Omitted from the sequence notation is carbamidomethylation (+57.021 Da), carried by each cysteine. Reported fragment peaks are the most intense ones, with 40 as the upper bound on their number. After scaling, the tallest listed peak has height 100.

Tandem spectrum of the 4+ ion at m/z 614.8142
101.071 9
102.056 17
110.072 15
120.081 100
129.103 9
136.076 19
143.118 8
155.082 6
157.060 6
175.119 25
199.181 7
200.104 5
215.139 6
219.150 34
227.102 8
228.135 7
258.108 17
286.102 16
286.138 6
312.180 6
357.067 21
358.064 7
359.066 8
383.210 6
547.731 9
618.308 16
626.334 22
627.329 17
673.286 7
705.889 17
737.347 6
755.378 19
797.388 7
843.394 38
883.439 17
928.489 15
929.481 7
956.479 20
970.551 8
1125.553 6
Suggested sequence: SENRGELGIFVQEIQEGSVAHR isolated at M+1
Posterior probability: 90%
Modified residues: none | Molecular formula: C104H167N33O36 | Explained intensity: 60% | Bond coverage: 10 of 21 | Protein's organism: Homo sapiens | Residues the ladder does not order: S1-E6, L7-G8, F10-Q12, E13-I14, G17-V19
Labelled peaks: 101.071 imm(Q); 102.056 imm(E); 110.072 imm(H); 120.081 imm(F); 175.119 y1; 228.135 VQ internal; 258.108 QE internal; 312.180 y2; 383.210 y3; 618.308 y11-H2O 2+; 626.334 y6; 673.286 b6; 755.378 y7; 843.394 b8; 883.439 y8; 928.489 a9; 956.479 b9; 1125.553 y10

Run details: Biological source: Homo sapiens. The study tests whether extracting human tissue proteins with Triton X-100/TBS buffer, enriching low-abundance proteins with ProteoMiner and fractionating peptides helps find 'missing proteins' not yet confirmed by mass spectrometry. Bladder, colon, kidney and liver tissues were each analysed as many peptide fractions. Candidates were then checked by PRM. The sample: material: kidney tissue; method: LC-MS/MS, Q Exactive HF. Proteins were subjected to digestion with trypsin. How were the ions fragmented? By HCD.